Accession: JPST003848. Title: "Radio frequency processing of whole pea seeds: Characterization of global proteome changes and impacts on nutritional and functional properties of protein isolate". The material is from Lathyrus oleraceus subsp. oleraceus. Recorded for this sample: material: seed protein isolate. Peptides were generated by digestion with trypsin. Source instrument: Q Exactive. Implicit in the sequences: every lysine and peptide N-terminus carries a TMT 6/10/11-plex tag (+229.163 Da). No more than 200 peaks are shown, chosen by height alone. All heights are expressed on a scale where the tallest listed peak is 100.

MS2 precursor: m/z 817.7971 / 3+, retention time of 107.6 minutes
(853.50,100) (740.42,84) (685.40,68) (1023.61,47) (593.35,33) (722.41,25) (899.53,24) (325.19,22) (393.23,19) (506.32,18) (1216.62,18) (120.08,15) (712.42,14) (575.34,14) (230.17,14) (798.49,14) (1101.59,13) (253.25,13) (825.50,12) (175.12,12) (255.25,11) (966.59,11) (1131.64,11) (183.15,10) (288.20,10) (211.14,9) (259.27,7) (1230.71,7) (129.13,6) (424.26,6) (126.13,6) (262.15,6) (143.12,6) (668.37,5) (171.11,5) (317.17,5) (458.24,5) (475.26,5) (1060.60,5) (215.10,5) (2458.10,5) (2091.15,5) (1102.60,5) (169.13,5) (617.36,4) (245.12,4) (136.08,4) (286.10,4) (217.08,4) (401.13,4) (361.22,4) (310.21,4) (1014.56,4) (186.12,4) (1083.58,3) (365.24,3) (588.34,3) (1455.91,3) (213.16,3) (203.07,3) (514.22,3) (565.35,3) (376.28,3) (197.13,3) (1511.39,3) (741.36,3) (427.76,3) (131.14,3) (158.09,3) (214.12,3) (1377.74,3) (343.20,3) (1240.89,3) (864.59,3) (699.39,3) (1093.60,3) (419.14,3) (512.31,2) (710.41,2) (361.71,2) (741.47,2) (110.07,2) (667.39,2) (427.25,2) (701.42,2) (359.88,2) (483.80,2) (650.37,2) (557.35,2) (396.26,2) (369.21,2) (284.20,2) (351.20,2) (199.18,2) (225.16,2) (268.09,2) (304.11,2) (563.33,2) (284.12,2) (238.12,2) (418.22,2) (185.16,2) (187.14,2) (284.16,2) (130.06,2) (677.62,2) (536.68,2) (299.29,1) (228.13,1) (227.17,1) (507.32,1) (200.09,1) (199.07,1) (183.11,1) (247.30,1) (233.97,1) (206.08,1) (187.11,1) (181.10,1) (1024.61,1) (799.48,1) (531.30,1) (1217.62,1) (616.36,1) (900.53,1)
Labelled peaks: [(175.12, "y1"), (262.15, "y2"), (361.22, "y3"), (475.26, "y4"), (588.34, "y5"), (685.40, "y6"), (343.20, "y6^2+"), (798.49, "y7"), (899.53, "y8"), (1014.56, "y9"), (1101.59, "y10"), (1216.62, "y11"), (393.23, "b1"), (506.32, "b2"), (593.35, "b3"), (740.42, "b4"), (853.50, "b5"), (966.59, "b6"), (1023.61, "b7"), (2091.15, "b17"), (158.09, "y1-17"), (245.12, "y2-17"), (458.24, "y4-17"), (667.39, "y6-18"), (668.37, "y6-17"), (1083.58, "y10-18"), (575.34, "b3-18"), (722.41, "b4-18"), (365.24, "a1"), (565.35, "a3"), (712.42, "a4"), (825.50, "a5"), (143.12, "IG-28 internal"), (171.11, "IG internal"), (183.15, "LP-28 internal"), (185.16, "LV-28 internal"), (186.12, "NV-28 internal"), (187.11, "VS internal"), (199.07, "DT-18 internal"), (199.18, "LI-28 internal"), (203.07, "DS internal"), (211.14, "LP internal"), (213.16, "LV internal"), (214.12, "NV internal"), (215.10, "VD internal"), (217.08, "DT internal"), (227.17, "LI internal"), (228.13, "LN internal"), (284.20, "LIG internal"), (286.10, "SDT-18 internal"), (304.11, "SDT internal"), (325.19, "PLN internal"), (419.14, "DSDT internal"), (424.26, "PLNV internal"), (120.08, "immonium F"), (136.08, "immonium Y"), (230.17, "cleaved tag"), (126.13, "tag reporter"), (129.13, "tag reporter"), (131.14, "tag reporter"), (507.32, "b2 isotope"), (799.48, "y7 isotope"), (900.53, "y8 isotope"), (1024.61, "b7 isotope"), (1217.62, "y11 isotope")]
Ranked matches:
- YLSFLIGLVDSDTLPLNVSR, probability 99%
Molecular formula: C110[13C]4H184N25[15N]O33
Calculated monoisotopic mass: 2450.3624 Da
Precursor mass error: +2.9 ppm
Explained intensity: 80%
Cleavages seen: 18 of 19
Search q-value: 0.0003
Observed mass: 2450.369 Da
Another precursor seems to contribute: FREGDIIAVPTGIVFWMYNDQDTPVIAVSLTDIR/5 at m/z 817.04, with y2 288.20, y5 617.36, b7 1060.60, b8 1131.64, b9 1230.71